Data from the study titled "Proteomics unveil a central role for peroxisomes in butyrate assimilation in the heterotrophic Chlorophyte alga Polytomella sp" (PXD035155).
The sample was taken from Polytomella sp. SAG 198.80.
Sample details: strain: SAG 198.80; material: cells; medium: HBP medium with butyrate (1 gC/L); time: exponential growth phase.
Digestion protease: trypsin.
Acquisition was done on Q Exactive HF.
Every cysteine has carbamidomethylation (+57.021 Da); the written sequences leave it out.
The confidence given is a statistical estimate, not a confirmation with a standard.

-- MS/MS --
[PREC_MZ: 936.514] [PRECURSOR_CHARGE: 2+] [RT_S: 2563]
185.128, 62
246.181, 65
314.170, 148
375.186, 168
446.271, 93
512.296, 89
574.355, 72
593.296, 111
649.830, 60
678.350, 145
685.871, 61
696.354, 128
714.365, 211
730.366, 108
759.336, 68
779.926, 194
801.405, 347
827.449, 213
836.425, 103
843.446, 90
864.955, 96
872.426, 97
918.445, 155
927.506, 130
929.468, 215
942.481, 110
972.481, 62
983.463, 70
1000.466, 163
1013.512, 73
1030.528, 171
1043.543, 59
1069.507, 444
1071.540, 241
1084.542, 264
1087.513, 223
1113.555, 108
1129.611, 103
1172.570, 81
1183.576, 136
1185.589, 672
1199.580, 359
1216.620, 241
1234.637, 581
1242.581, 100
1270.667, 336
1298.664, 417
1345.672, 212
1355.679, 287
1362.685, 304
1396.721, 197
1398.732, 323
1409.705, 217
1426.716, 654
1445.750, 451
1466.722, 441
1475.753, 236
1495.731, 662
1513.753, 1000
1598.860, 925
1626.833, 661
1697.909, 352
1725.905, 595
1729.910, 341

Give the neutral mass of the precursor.
Applying (m/z − 1.00728) × 2 yields 1871.013 Da.

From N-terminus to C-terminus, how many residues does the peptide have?
17 residues long.

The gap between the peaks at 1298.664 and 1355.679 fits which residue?
The interval measures 57.015 and matches glycine (G), residue mass 57.021.

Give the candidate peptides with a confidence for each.
AIELPDRFENIGASLVK, probability 0.99

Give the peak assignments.
246.181 y2, 574.355 y6, 1445.750 y13, 779.926 y14^2+, 185.128 b2, 314.170 b3, 942.481 b8, 1071.540 b9, 1185.589 b10, 593.296 b10^2+, 1298.664 b11, 649.830 b11^2+, 1355.679 b12, 678.350 b12^2+, 1426.716 b13, 1513.753 b14, 1626.833 b15, 1725.905 b16, 1409.705 b13-NH3, 1495.731 b14-H2O, 1043.543 a9, 1270.667 a11, 1398.732 a13, 1697.909 a16, 927.506 prec-H2O^2+, 759.336 internal-PDRFEN